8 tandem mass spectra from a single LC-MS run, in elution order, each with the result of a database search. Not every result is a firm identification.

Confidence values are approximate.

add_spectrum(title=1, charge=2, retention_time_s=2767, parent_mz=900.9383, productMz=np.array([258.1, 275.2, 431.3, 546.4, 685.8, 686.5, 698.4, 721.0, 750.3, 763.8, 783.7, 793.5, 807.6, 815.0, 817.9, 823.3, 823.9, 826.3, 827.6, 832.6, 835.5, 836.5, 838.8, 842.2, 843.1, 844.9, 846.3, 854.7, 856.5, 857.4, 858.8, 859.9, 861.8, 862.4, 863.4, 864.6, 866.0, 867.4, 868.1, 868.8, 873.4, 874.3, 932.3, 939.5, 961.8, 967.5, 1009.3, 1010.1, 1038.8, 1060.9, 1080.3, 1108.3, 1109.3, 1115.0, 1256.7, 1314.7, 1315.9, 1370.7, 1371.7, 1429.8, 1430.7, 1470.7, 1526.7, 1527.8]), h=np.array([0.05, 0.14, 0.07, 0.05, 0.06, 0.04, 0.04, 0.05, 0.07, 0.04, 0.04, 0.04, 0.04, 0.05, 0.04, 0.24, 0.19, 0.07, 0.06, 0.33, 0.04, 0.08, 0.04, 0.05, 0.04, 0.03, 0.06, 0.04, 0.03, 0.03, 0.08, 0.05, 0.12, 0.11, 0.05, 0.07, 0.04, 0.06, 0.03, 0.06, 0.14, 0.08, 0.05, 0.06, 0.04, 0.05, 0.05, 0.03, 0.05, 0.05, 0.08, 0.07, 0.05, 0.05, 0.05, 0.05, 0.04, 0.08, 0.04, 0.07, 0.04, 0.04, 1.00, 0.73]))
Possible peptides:
#1 HHPDFEVFVFDVGQK | near certain
Formula: C85H117N21O23
Precursor error: -0.6 ppm
Matched intensity: 53%
From protein: Di-N-acetylchitobiase (CTBS, Q01459)
Measured neutral mass: 1799.862 Da
Interpreted peaks: 275.2 b2 or y2; 431.3 y4; 546.4 y5; 823.3 y14-18^2; 832.6 y14^2; 862.4 b7; 863.4 b7 isotope; 939.5 y8; 1314.7 y11; 1315.9 y11 isotope; 1370.7 b11; 1371.7 b11 isotope; 1429.8 y12; 1430.7 y12 isotope; 1526.7 y13; 1527.8 y13 isotope

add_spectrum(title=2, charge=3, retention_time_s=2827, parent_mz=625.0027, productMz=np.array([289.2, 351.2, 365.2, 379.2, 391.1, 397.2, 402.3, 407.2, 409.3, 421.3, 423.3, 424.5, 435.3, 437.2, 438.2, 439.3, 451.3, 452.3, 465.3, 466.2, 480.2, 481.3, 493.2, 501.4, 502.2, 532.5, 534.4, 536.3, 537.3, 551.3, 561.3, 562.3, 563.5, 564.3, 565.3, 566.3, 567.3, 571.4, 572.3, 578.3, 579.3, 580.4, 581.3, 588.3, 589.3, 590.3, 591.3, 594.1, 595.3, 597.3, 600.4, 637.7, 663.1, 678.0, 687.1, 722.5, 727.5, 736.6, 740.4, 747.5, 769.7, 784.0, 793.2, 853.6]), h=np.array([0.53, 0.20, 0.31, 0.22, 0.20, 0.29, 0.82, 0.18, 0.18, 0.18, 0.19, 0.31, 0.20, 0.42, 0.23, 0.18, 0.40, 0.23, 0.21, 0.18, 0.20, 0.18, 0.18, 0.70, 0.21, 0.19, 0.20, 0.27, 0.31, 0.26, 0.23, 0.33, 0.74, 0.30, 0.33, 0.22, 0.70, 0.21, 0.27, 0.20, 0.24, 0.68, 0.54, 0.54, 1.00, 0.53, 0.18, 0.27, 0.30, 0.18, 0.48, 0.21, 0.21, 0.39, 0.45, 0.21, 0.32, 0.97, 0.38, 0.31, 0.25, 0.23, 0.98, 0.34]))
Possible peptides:
#1 LFHASALLGDTM[Oxidation]VVLGGR | very likely
Formula: C83H137N23O24S
Precursor error: -3.5 ppm
Matched intensity: 33%
From protein: Multiple epidermal growth factor-like domains protein 8 (MEGF8, Q7Z7M0)
Measured neutral mass: 1871.986 Da
Interpreted peaks: 289.2 y3; 402.3 y4; 501.4 y5; 502.2 y5 isotope; 567.3 y11^2; 600.4 y6; 637.7 b12^2; 687.1 b13^2; 722.5 b7-18; 736.6 b14^2; 740.4 b7; 747.5 y7; 793.2 b15^2; 853.6 b8

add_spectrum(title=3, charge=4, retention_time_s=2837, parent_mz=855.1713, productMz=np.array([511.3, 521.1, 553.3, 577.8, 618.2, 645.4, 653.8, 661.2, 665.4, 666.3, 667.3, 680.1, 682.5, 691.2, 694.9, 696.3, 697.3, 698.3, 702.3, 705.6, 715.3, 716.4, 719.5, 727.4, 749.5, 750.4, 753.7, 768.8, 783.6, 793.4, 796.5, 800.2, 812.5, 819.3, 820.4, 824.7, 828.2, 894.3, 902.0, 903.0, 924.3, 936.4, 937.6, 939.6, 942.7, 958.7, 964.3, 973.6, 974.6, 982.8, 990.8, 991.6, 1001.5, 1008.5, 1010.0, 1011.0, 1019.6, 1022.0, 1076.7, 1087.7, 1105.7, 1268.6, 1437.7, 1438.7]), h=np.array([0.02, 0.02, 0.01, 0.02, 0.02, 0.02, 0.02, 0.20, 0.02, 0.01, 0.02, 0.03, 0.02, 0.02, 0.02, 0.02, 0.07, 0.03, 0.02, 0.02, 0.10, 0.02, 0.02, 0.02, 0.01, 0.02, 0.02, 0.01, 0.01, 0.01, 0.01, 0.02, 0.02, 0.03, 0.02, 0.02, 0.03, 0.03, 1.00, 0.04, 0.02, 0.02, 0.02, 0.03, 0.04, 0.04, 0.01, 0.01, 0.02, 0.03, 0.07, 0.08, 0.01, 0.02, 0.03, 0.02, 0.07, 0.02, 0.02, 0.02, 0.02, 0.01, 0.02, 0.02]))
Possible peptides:
#1 GFPGDAGLPGPPGFLGPPGPAGTPGQIDC[Carbamidomethyl]DTDVKR | very likely
Formula: C151H229N41O48S
Precursor error: +3.0 ppm
Matched intensity: 65%
From protein: Collagen alpha-2(IV) chain (COL4A2, P08572)
Measured neutral mass: 3416.656 Da
Interpreted peaks: 653.8 y11^2; 661.2 y19^3; 680.1 y20^3; 697.3 b8-18; 698.3 b8-18 isotope; 715.3 b8; 812.5 b9; 902.0 y27^3; 939.6 y28^3; 942.7 y18^2; 958.7 y29^3; 990.8 y19^2; 1008.5 y8; 1019.6 y20^2; 1437.7 b16; 1438.7 b16 isotope

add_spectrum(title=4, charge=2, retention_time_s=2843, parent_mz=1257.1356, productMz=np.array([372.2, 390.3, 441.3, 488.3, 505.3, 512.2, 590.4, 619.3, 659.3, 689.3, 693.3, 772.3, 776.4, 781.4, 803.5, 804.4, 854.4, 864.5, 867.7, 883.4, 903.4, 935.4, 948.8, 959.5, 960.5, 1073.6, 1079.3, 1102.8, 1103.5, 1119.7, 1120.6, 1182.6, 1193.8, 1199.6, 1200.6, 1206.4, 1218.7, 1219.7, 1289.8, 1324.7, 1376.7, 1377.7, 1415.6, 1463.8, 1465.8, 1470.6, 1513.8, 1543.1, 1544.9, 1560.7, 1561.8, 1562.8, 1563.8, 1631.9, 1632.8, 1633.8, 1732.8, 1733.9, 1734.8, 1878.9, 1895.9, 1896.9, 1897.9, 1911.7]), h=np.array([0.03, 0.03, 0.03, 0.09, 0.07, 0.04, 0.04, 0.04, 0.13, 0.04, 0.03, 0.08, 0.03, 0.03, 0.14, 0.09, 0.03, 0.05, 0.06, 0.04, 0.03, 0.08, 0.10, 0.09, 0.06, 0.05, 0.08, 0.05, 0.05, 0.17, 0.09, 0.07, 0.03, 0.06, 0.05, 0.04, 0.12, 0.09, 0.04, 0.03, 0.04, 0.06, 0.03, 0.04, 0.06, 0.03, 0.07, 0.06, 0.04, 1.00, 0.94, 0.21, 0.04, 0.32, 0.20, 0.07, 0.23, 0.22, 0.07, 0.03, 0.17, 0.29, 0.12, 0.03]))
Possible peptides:
#1 DIEFIYTAPSSAVC[Carbamidomethyl]GVSLDVGGKK | near certain
Formula: C111H177N27O37S
Precursor error: +1.9 ppm
Matched intensity: 67%
From protein: Metalloproteinase inhibitor 2 (TIMP2, P16035)
Measured neutral mass: 2512.257 Da
Interpreted peaks: 372.2 y4-17; 488.3 y5; 505.3 b4; 590.4 a5; 781.4 b6; 803.5 y8; 804.4 y8 isotope; 854.4 a7; 864.5 b7-18; 935.4 b8-18; 948.8 y19^2; 959.5 y10; 960.5 y10 isotope; 1119.7 y11; 1120.6 y11 isotope; 1199.6 y23^2; 1218.7 y12; 1219.7 y12 isotope; 1289.8 y13; 1463.8 y15; 1560.7 y16; 1561.8 y16 isotope; 1631.9 y17; 1632.8 y17 isotope; 1732.8 y18; 1733.9 y18 isotope; 1878.9 y19-17; 1895.9 y19

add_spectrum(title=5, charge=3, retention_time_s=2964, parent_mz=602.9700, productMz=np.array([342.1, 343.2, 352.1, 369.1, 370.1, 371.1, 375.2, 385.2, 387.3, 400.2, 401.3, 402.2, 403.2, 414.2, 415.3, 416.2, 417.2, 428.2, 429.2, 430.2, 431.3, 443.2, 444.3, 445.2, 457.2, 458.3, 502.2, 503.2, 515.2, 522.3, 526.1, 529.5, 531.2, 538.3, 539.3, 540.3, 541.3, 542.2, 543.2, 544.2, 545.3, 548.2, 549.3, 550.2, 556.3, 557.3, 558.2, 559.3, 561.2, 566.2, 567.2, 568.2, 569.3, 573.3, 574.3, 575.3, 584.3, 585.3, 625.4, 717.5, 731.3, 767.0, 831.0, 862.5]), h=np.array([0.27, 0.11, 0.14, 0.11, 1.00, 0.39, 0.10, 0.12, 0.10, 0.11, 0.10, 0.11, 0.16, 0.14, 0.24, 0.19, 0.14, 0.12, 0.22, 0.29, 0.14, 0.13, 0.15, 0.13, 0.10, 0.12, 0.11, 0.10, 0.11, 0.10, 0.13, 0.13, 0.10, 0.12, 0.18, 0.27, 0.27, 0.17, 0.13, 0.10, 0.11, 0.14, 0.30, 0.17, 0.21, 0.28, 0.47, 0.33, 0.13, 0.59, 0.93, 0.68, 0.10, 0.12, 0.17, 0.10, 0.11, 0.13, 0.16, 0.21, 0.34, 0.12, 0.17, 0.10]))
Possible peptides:
#1 GGC[Carbamidomethyl]VALATGSAMGLWEVK | near certain
Formula: C78H127N21O24S2
Precursor error: +4.3 ppm
Matched intensity: 21%
From protein: C-type mannose receptor 2 (MRC2, Q9UBG0)
Measured neutral mass: 1805.888 Da
Interpreted peaks: 375.2 y3; 540.3 b6-18; 558.2 b6; 561.2 y4; 567.2 b13^2; 625.4 y12^2; 731.3 y6; 767.0 y15^2; 831.0 b17^2; 862.5 y7

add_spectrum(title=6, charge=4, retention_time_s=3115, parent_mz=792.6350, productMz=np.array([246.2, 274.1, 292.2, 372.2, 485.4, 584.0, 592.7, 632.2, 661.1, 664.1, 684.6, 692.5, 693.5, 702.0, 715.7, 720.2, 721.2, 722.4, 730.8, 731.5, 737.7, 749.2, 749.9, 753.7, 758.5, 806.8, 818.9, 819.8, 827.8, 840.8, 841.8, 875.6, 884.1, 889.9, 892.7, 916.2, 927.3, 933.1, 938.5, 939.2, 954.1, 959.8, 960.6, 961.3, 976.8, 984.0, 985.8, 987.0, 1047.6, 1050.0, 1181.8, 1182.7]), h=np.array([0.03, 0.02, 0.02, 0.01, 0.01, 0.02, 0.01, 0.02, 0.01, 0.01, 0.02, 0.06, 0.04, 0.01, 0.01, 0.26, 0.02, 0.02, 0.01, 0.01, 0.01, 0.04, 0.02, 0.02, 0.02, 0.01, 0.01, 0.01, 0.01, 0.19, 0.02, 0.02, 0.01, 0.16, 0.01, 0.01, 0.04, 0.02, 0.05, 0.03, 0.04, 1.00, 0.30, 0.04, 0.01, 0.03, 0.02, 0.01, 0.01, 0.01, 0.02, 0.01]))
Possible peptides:
#1 QYPLFRPPAQWSSLLGAAHSSDYSM[Oxidation]WR | near certain
Formula: C145H207N39O40S
Precursor error: +0.8 ppm
Matched intensity: 48%
From protein: Spondin-2 (SPON2, Q9BUD6)
Measured neutral mass: 3166.511 Da
Interpreted peaks: 692.5 y12^2; 749.2 y13^2; 758.5 y5; 840.8 y22^3 or y15-17^2; 927.3 y24^3; 959.8 y25^3; 985.8 y17^2

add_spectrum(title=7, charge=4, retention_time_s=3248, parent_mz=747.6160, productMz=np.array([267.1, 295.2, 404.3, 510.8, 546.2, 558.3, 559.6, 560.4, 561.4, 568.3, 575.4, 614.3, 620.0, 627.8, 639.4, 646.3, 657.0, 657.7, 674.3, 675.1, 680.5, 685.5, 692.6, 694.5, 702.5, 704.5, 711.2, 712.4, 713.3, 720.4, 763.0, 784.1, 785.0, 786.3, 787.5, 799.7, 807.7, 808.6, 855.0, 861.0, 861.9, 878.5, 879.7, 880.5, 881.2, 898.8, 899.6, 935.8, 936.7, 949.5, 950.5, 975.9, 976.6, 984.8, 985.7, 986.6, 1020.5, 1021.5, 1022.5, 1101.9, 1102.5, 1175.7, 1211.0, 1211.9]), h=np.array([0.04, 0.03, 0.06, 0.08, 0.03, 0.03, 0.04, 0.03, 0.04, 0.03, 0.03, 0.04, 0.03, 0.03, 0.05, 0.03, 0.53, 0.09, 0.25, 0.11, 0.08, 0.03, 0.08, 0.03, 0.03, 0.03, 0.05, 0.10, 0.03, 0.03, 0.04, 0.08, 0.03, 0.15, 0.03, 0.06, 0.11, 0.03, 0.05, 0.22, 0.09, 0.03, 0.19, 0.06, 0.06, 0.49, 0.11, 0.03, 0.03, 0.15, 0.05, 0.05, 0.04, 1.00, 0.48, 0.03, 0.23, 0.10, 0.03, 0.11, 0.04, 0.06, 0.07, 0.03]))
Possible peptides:
#1 FFLC[Carbamidomethyl]AM[Oxidation]YAPIC[Carbamidomethyl]TLEFLHDPIKPC[Carbamidomethyl]K | near certain
Formula: C138H207N31O35S4
Precursor error: +3.2 ppm
Matched intensity: 59%
From protein: Secreted frizzled-related protein 4 (SFRP4, Q6FHJ7)
Measured neutral mass: 2986.435 Da
Interpreted peaks: 295.2 b2; 404.3 y3; 510.8 b8^2; 568.3 b4; 639.4 b5; 657.0 y16^3; 680.5 y17^3; 786.3 b6; 787.5 b6 isotope; 799.7 y13^2; 807.7 y20^3; 861.0 y21^3; 879.7 y14^2; 898.8 y22^3; 949.5 b7; 950.5 b7 isotope; 984.8 y16^2; 1020.5 b8; 1021.5 b8 isotope; 1101.9 y18^2; 1211.0 y20^2

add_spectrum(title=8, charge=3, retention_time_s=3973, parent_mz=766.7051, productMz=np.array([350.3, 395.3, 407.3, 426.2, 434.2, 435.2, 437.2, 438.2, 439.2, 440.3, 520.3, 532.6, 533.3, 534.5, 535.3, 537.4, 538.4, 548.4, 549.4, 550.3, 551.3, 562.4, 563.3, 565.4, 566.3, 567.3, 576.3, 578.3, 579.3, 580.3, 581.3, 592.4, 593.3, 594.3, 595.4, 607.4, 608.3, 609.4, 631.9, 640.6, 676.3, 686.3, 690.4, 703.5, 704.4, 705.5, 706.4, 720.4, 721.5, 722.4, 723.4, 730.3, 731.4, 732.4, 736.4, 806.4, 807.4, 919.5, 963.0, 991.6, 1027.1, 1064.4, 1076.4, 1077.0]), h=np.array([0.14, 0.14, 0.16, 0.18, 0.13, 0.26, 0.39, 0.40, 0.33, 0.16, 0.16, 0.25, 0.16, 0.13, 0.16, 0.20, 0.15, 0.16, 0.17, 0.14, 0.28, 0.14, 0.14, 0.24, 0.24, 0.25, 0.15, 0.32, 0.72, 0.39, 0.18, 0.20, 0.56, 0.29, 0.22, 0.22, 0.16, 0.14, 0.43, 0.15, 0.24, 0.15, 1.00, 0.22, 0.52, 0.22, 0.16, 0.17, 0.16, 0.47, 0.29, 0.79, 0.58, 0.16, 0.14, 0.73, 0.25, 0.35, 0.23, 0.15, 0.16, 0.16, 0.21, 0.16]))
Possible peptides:
#1 NM[Oxidation]NVEEM[Oxidation]LASEVLGDFLGAVK | toss-up
Measured neutral mass: 2297.093 Da
Interpreted peaks: 576.3 b10^2 or a5; 631.9 b11-18^2; 690.4 b12^2; 806.4 y8; 807.4 y8 isotope; 919.5 y9; 963.0 b17^2; 991.6 b18^2; 1027.1 b19^2; 1064.4 b9

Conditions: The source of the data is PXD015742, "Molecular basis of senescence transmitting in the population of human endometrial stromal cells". The biological material was derived from Homo sapiens. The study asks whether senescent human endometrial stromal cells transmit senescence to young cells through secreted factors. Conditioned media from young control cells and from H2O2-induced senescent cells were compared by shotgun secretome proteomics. Conditions of this sample: strain: endometrial stromal cells from menstrual blood; material: conditioned medium (secretome); treatment: sublethal H2O2 oxidative stress (senescent); time: 7 days after oxidative stress; medium: serum-free DMEM/F12, 16 h conditioning. The proteins underwent trypsin digestion. The data come from LTQ Orbitrap Velos. Fragment masses are of low resolution, good to about 0.5 m/z.